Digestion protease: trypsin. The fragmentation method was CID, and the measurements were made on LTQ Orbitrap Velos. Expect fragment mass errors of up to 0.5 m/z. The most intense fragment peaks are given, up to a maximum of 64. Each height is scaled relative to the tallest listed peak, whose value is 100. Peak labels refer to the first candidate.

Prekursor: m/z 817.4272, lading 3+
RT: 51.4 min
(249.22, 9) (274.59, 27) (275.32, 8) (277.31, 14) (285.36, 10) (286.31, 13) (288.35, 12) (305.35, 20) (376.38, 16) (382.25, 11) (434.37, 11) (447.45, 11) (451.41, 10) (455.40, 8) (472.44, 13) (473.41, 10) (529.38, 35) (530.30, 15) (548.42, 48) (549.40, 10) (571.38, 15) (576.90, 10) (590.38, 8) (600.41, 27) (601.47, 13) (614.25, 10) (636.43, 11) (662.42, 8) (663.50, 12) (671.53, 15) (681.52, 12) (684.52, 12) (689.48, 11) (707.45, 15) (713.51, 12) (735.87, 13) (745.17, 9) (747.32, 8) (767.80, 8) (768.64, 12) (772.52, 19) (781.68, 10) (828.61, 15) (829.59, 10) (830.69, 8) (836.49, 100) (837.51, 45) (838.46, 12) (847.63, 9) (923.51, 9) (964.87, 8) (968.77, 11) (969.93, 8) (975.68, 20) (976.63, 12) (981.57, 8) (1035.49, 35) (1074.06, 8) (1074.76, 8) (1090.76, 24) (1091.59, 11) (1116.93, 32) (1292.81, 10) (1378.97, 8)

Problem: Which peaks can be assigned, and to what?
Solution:
376.38  b1
382.25  y3
447.45  b2
671.53  b7^2
681.52  b4
735.87  b8^2
836.49  y7
837.51  y7 M+1
847.63  b11-18^2
923.51  y8
1035.49  b14^2
1116.93  b15^2

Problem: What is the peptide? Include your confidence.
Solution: (+304.21)-AASFLK(+304.21)DEGSPPM(+15.99)LYAE
Assignment confidence: very high, 99%

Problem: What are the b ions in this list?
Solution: b1, b2, b4, b7, b8, b14 and b15.

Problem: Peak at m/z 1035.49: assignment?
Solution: You are looking at b14^2 at m/z 1035.49, which corresponds to the first 14 residues (AASFLKDEGSPPML), charge 2+.

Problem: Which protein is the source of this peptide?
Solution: Serine/threonine-protein kinase RIO3 (Riok3, D3ZND9, Rattus norvegicus), residues 513 to 529.

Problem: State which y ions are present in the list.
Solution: y3, y7 and y8.